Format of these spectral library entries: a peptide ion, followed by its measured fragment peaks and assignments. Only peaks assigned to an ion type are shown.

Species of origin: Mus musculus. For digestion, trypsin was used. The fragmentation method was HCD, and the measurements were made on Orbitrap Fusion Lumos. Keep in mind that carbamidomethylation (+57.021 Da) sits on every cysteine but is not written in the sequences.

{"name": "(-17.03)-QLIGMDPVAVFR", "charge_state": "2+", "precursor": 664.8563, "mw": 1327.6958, "MZ": [171.112,175.118,189.067,197.127,247.076,268.165,304.094,305.161,310.210,322.187,338.207,344.709,395.228,417.180,421.256,492.292,641.300,688.414,803.442,934.479,991.502], "rel": [36,64,27,38,34,57,66,35,142,204,241,97,444,113,68,151,50,999,548,85,263], "ion": ["internal IG","y1","internal GM","a2","internal MD","internal PVA","internal GMD","y2-NH3","a3","y2","b3","y6++","b4","internal IGMD","y3","y4","b6","y6","y7","y8","y9"]}
Est. probability: 0.99

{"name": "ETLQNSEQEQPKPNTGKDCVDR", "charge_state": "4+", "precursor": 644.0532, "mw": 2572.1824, "MZ": [175.118,202.082,203.102,213.086,226.154,231.096,240.097,242.149,243.107,258.107,326.170,343.196,549.250,581.270,634.302,663.311,664.280,693.843,701.326,744.010,748.871,749.361,813.393,822.395,849.388,877.917,886.424,950.448,950.948,994.464,1051.479,1051.986,1161.534], "rel": [422,139,199,523,347,251,107,428,115,197,306,191,258,939,191,591,422,999,548,134,227,620,149,423,160,305,339,113,176,331,218,341,352], "ion": ["y1","internal NS","a2","b2-H2O","internal PK","b2","internal EQ-H2O","internal LQ","internal QN","internal EQ","b3-H2O","internal TLQ","y4","y10++","y16+++","y17+++","y5","y12++","y18+++","y19+++","y13-H2O++","y13-NH3++","y14-H2O++","y14++","y7","y15-NH3++","y15++","y8","y16++","y17++","y18++","y18++ isotope","y10"]}
Est. probability: 0.99